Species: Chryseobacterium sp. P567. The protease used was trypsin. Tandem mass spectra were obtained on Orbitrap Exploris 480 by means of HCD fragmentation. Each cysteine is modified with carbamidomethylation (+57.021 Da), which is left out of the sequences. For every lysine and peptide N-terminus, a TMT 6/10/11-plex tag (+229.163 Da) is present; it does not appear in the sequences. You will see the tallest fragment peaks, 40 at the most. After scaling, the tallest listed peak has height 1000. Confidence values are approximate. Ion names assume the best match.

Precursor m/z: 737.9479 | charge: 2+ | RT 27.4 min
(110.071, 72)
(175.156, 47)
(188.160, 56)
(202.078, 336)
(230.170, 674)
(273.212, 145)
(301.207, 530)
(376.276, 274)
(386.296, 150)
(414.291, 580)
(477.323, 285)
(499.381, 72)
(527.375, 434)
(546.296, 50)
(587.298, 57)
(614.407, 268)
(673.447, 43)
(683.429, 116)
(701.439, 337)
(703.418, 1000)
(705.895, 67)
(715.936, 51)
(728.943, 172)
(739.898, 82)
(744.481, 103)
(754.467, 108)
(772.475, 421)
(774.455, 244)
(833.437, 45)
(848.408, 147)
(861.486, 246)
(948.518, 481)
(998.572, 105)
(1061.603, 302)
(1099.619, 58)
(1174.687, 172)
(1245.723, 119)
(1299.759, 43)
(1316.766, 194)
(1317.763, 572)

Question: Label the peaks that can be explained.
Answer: cleaved tag 230.170, a1 273.212, b1 301.207, y1 376.276, a2 386.296, b2 414.291, y2 477.323, a3 499.381, b3 527.375, b4 614.407, a5 673.447, b5-H2O 683.429, b5 701.439, y4 703.418, precursor-H2O++ 728.943, a6 744.481, b6-H2O 754.467, b6 772.475, y5 774.455, y6 861.486, y7 948.518, b8 998.572, y8 1061.603, b9 1099.619, y9 1174.687

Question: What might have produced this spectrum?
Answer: ALLSSAPETK
Est. probability: 0.99

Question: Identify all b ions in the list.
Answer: b1, b2, b3, b4, b5, b6, b8 and b9.

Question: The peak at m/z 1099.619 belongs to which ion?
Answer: You are looking at b9 at m/z 1099.619, which corresponds to the first 9 residues (ALLSSAPET), charge 1+.